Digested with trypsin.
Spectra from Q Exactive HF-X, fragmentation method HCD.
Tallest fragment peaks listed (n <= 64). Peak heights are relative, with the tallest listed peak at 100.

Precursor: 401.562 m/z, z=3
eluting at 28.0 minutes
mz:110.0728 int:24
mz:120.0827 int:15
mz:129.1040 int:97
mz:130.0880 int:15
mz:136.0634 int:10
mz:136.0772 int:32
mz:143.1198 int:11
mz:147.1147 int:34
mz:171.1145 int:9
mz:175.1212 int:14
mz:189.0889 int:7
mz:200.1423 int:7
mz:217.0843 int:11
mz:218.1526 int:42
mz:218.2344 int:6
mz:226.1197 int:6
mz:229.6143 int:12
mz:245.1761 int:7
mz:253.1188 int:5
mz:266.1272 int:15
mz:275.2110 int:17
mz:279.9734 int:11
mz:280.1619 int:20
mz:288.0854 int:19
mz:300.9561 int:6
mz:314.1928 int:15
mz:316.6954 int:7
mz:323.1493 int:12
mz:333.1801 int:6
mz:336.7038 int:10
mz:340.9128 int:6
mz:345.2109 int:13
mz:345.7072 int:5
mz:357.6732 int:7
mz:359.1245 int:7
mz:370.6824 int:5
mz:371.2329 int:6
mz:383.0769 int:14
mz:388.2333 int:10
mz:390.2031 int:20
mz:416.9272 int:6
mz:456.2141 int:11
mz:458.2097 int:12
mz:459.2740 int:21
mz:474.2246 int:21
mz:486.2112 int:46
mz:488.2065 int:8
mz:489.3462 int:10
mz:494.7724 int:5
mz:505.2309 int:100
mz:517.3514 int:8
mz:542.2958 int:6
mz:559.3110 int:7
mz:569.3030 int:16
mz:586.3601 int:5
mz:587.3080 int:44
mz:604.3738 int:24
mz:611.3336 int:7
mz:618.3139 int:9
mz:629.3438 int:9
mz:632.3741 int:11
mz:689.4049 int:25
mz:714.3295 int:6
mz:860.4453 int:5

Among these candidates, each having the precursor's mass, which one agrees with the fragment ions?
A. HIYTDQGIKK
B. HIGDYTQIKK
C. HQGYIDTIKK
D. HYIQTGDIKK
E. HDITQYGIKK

The answer is C.

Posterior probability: 99%
Ions assigned:
m/z 110.0728: imm(H)
m/z 129.1040: y_1-H2O
m/z 130.0880: y_1-NH3
m/z 136.0772: imm(Y)
m/z 147.1147: y_1
m/z 245.1761: y_4^2
m/z 266.1272: b_2
m/z 275.2110: y_2
m/z 323.1493: b_3
m/z 486.2112: b_4
m/z 489.3462: y_4
m/z 586.3601: y_5-H2O
m/z 604.3738: y_5
m/z 714.3295: b_6
Further peaks fit a co-eluting peptide: TDKELIDGDAK [z=3] - b_2 217.0843, y_2 218.1526, y_3 333.1801, y_4 390.2031, b_4 474.2246, y_5 505.2309, b_5 587.3080, y_6 618.3139, y_8 860.4453